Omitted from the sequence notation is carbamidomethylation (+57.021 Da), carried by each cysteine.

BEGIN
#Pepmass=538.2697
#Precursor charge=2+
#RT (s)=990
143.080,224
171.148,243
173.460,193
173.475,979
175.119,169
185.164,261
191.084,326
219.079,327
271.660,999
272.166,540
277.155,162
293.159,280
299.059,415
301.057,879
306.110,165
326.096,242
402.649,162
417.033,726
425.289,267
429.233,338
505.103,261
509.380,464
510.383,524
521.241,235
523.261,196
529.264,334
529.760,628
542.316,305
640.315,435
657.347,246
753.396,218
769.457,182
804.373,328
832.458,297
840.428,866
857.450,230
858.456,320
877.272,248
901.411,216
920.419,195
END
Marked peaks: y4(2+) (271.66) | y7-NH3 (840.43) | p-NH3(2+) (529.76) | y2 (272.17) | y5-NH3 (640.32) | y7(2+) (429.23) | p-H2O(2+) (529.26) | b7 (804.37) | b2 (219.08) | a2 (191.08) | y4 (542.32) | y5 (657.35) | y7 (857.45) | y6-NH3 (753.40) | b8 (901.41) | y1 (175.12) | b3 (306.11)
Best match: SMSLDNRPR - almost certain, 99%
Modified residues: none
Formula: C42H74N16O15S
Calculated mass: 1074.5240 Da
Mass error: +0.8 ppm
Share of listed intensity explained: 46%
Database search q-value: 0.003
Precursor neutral mass: 1074.525 Da
Cleavage: one end was not made by the enzyme
Order not fixed by the main ion series: S1-M2, N6-R7

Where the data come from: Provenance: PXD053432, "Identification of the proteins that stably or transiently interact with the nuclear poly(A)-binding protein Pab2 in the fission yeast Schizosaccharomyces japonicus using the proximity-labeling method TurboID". Sample: Schizosaccharomyces japonicus. Sample details: material: vegetative cells; genotype: Pab2-TurboID fusion; treatment: bait: Pab2-TurboID proximity labeling; extract: streptavidin enrichment of biotinylated proteins. Proteins were digested with trypsin. The spectra come from Orbitrap Fusion, and fragmentation was by HCD.